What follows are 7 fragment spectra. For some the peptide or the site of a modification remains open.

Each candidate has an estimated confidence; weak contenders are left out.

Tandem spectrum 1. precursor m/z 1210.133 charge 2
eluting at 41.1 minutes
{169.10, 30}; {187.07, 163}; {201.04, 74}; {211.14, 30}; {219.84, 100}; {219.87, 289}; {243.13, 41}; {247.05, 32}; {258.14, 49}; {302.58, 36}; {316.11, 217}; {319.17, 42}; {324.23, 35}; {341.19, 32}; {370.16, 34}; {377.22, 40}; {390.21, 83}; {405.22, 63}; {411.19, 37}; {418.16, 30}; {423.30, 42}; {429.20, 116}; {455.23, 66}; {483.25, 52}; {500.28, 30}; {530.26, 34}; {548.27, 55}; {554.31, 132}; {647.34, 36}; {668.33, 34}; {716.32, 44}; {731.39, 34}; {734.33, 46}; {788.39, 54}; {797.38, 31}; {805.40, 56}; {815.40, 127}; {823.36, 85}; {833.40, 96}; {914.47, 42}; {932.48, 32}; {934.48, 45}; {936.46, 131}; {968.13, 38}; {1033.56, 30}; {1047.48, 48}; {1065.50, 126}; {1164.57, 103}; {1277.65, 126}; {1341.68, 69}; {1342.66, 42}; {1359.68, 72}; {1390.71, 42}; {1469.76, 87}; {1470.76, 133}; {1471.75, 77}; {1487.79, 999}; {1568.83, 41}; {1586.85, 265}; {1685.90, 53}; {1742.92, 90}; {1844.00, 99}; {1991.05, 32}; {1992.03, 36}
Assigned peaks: 187.07: b2, 211.14: internal PI, 243.13: internal EL, 258.14: internal TGV, 316.11: b3, 324.23: internal PIL, 341.19: y3, 405.22: internal FTGV, 411.19: b4-H2O, 423.30: internal VPIL, 429.20: b4, 455.23: y4, 554.31: y5, 716.32: b7-H2O, 734.33: b7, 805.40: a8, 815.40: b8-H2O, 823.36: y8, 833.40: b8, 914.47: b9-H2O, 932.48: b9, 936.46: y9, 1047.48: y10-H2O, 1065.50: y10, 1164.57: y11, 1277.65: y12, 1390.71: y13, 1469.76: y14-H2O, 1470.76: y14-NH3, 1487.79: y14, 1568.83: y15-H2O, 1586.85: y15, 1685.90: y16, 1742.92: y17, 1844.00: y18, 1991.05: y19
Top candidate: GEELFTGVVPILVELD(-h2o)GDVNGHK
Match confidence: tentative
Alternatives: GEELFTGVVPILVELDGD(-h2o)VNGHK [tentative]
These differ only in where the modification sits.
From protein: Green fluorescent protein (GFP, P42212)
Position in protein: 4-26
Organism: Aequorea victoria

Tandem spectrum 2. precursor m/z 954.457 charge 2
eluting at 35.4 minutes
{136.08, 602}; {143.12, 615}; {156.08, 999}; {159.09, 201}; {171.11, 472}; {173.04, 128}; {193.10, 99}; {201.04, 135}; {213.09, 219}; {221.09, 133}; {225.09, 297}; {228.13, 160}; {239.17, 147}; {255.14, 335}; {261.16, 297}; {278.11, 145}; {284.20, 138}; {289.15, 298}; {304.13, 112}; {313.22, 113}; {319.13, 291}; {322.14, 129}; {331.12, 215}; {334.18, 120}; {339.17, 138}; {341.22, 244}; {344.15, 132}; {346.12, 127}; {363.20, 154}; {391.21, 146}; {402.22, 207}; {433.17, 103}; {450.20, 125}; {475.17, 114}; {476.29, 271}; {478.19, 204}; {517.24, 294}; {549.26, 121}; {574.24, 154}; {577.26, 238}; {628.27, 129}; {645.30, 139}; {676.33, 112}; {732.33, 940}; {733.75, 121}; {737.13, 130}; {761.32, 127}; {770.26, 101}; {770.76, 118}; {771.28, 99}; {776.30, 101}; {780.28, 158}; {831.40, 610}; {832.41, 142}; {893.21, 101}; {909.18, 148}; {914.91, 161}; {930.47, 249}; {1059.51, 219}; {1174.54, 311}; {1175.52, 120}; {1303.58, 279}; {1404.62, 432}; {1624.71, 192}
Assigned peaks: 136.08: Y immonium, 143.12: a2, 156.08: y1, 171.11: b2, 193.10: internal GY-CO, 221.09: internal GY, 255.14: y2, 284.20: b3, 304.13: internal GYT-H2O, 313.22: a4, 322.14: internal GYT, 331.12: internal SQD, 334.18: internal LGY, 341.22: b4, 344.15: internal DEV, 346.12: internal TED, 402.22: y3, 475.17: internal TEDE, 478.19: internal SQDF, 517.24: y4, 628.27: y5-NH3, 645.30: y5, 732.33: y6, 831.40: y7, 930.47: y8, 1059.51: y9, 1174.54: y10, 1303.58: y11, 1404.62: y12, 1624.71: y14
Top candidate: GILGYTEDEVVSQDFVH
Match confidence: firm
Modifications: none
Matched intensity: 62%
From protein: Glyceraldehyde-3-phosphate dehydrogenase (PF3D7_1462800, Q8IKK7)
Position in protein: 275-291
Organism: Plasmodium falciparum

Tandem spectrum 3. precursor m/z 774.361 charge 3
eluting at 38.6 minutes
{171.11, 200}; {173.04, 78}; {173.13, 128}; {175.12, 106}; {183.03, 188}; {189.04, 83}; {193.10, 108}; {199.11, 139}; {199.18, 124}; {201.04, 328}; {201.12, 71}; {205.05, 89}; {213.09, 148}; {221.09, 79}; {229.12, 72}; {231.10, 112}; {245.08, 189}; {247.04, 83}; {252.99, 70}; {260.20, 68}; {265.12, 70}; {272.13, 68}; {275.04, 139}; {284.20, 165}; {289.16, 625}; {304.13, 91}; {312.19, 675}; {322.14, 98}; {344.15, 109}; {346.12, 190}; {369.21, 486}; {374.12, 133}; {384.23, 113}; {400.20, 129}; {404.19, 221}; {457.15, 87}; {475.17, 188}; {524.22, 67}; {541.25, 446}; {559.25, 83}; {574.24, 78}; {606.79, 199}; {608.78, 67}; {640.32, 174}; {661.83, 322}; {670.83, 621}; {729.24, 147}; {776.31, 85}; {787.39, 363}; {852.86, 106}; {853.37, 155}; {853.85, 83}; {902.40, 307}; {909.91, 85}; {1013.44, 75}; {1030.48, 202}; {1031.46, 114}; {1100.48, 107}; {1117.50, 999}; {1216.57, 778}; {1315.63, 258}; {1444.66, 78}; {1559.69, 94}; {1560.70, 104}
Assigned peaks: 171.11: a2, 175.12: y1, 193.10: internal GY-CO, 199.11: b2, 201.12: internal EV-CO, 221.09: internal GY, 229.12: internal EV, 231.10: internal TE, 245.08: internal ED, 265.12: internal YT, 272.13: y2-NH3, 284.20: a3, 289.16: y2, 304.13: internal GYT-H2O, 312.19: b3, 322.14: internal GYT, 344.15: internal DEV, 346.12: internal TED, 369.21: b4, 374.12: internal EDE, 404.19: y3, 475.17: internal TEDE, 524.22: y4-NH3, 541.25: y4, 559.25: y9++, 608.78: y10++, 640.32: y5, 787.39: y6, 902.40: y7, 1013.44: y8-NH3, 1030.48: y8, 1100.48: y9-NH3, 1117.50: y9, 1216.57: y10, 1315.63: y11, 1559.69: y13, 1560.70: y13 iso1
Top candidate: (fo)-GILGYTEDEVVSQDFVHDNR
Match confidence: good
Modifications: formylation on the N-terminus
Matched intensity: 68%
From protein: Glyceraldehyde-3-phosphate dehydrogenase (PF3D7_1462800, Q8IKK7)
Position in protein: 275-294
Organism: Plasmodium falciparum

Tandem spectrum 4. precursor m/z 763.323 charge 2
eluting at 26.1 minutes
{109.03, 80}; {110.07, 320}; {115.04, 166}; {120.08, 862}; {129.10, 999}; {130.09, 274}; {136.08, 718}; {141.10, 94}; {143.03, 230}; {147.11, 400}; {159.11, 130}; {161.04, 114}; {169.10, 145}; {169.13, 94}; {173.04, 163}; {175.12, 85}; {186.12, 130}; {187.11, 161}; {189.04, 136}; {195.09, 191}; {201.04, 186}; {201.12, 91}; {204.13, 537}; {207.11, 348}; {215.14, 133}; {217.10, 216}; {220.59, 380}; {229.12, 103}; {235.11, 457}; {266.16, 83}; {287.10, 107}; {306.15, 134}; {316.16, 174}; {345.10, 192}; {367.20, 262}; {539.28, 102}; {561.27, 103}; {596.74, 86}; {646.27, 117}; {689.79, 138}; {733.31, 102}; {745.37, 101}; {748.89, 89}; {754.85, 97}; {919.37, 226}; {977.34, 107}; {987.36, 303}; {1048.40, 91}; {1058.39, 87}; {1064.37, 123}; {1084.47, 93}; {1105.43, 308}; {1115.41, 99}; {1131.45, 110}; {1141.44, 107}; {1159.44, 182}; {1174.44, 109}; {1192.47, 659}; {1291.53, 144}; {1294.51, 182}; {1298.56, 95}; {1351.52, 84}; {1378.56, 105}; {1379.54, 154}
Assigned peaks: 120.08: F immonium, 129.10: y1-H2O, 130.09: y1-NH3, 136.08: Y immonium, 147.11: y1, 186.12: y2-H2O, 187.11: y2-NH3, 204.13: y2, 207.11: a2, 217.10: b2-H2O, 235.11: b2, 316.16: b3-H2O, 367.20: y3, 539.28: y5, 596.74: y12++, 646.27: y13++, 689.79: y14++, 733.31: y7, 919.37: y9, 987.36: b10, 1048.40: y10, 1058.39: b11, 1105.43: y11, 1131.45: a12, 1141.44: b12-H2O, 1159.44: b12, 1174.44: y12-H2O, 1192.47: y12, 1291.53: y13, 1351.52: a14, 1378.56: y14, 1379.54: b14
Top candidate: FSVSGEGEGDATYGK with a sodium ion in place of a proton (+21.982 Da) (unlocalised)
Match confidence: good
From protein: Green fluorescent protein (GFP, P42212)
Position in protein: 27-41
Organism: Aequorea victoria

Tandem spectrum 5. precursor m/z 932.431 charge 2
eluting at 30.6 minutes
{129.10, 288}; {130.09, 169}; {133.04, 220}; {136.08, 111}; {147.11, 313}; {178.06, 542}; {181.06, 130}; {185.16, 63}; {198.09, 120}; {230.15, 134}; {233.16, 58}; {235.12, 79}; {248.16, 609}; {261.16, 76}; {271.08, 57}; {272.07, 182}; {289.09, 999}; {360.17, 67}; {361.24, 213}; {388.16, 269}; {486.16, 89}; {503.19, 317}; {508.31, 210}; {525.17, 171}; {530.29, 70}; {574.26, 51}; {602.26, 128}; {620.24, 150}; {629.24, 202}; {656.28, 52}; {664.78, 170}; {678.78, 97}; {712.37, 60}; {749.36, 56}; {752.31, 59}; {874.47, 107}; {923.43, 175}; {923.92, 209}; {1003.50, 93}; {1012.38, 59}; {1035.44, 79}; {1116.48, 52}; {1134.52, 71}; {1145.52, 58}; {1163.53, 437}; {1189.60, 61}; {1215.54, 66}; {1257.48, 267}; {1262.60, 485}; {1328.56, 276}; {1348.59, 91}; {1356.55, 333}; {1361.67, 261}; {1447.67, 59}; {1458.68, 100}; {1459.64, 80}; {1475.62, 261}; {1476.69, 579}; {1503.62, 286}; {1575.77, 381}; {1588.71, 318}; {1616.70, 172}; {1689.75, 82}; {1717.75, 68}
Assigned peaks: 129.10: y1-H2O, 130.09: y1-NH3, 133.04: a1, 147.11: y1, 230.15: y2-H2O, 233.16: internal FL-CO, 248.16: y2, 261.16: internal FL, 271.08: b2-H2O, 272.07: b2-NH3, 289.09: b2, 360.17: a3, 361.24: y3, 388.16: b3, 486.16: b4-NH3, 503.19: b4, 508.31: y4, 574.26: a5, 602.26: b5, 923.43: prec-H2O++, 923.92: prec-NH3++, 1003.50: y9, 1012.38: b8, 1145.52: y10-H2O, 1163.53: y10, 1257.48: b11, 1262.60: y11, 1328.56: a12, 1356.55: b12, 1361.67: y12, 1458.68: y13-H2O, 1475.62: a13, 1476.69: y13, 1503.62: b13, 1575.77: y14, 1588.71: a14, 1616.70: b14, 1689.75: a15, 1717.75: b15
Top candidate: C(cam)QVDVVC(cam)ESTGVFLTK and a sodium ion in place of a proton (+21.982 Da), position not fixed by the fragments
Match confidence: good
From protein: Glyceraldehyde-3-phosphate dehydrogenase (PF3D7_1462800, Q8IKK7)
Position in protein: 90-105
Organism: Plasmodium falciparum

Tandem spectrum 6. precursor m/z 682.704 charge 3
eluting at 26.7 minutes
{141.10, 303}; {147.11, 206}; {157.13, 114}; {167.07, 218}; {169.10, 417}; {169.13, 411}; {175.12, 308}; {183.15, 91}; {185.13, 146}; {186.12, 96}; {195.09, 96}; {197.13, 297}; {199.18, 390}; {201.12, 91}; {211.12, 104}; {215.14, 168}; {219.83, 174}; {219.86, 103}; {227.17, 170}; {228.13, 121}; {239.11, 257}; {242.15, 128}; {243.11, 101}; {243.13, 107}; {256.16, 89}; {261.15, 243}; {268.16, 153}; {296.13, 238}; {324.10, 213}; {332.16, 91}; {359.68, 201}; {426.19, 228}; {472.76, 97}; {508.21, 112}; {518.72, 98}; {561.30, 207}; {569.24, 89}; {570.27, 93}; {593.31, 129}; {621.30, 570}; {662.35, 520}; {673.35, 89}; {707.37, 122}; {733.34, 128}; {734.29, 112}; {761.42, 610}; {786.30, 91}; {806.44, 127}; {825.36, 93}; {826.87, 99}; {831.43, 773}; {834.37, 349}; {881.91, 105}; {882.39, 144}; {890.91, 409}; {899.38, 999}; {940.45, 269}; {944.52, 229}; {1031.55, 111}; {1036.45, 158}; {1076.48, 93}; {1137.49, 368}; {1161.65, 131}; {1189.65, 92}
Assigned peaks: nothing assigned
Top candidate: unknown

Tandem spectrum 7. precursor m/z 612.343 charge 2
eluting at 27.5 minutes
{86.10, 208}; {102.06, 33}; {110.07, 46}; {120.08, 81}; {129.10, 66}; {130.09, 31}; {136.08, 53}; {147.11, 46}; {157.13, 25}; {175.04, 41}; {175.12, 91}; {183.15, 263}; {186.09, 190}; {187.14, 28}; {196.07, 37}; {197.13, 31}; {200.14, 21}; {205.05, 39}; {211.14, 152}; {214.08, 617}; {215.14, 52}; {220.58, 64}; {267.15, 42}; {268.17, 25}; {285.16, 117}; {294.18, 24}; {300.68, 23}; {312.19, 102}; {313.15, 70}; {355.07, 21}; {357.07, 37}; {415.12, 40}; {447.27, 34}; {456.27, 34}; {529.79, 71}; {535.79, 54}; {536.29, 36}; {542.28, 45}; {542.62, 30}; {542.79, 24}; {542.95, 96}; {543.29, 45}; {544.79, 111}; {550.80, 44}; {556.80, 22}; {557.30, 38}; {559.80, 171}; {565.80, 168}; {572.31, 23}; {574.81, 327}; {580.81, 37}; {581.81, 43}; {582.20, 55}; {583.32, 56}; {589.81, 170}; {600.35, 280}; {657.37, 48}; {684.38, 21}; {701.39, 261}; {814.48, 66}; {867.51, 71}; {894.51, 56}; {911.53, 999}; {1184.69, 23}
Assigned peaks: 86.10: L/I immonium, 175.12: y1, 183.15: internal PI-CO, 186.09: a2, 187.14: internal IT-CO, 196.07: b2-H2O, 197.13: internal VP, 211.14: internal PI, 214.08: b2, 215.14: internal IT, 268.17: internal AVP, 285.16: a3, 294.18: internal PIT-H2O, 300.68: y5++, 312.19: internal PIT, 313.15: b3, 447.27: y8-H2O++, 456.27: y8++, 583.32: y5-NH3, 600.35: y5, 701.39: y6, 814.48: y7, 894.51: y8-NH3, 911.53: y8
Top candidate: (fo)-NAVPITPTLNR
Match confidence: good
Modifications: formylation on the N-terminus
Matched intensity: 61%
From protein: Alpha-S2-casein (CSN1S2, P02663)
Position in protein: 130-140
Organism: Bos taurus

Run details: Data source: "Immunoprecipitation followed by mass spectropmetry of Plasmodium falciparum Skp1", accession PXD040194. The sample was taken from Plasmodium falciparum 3D7. Peptides were produced with trypsin as the protease. Note that the data were acquired on Q Exactive HF with HCD fragmentation.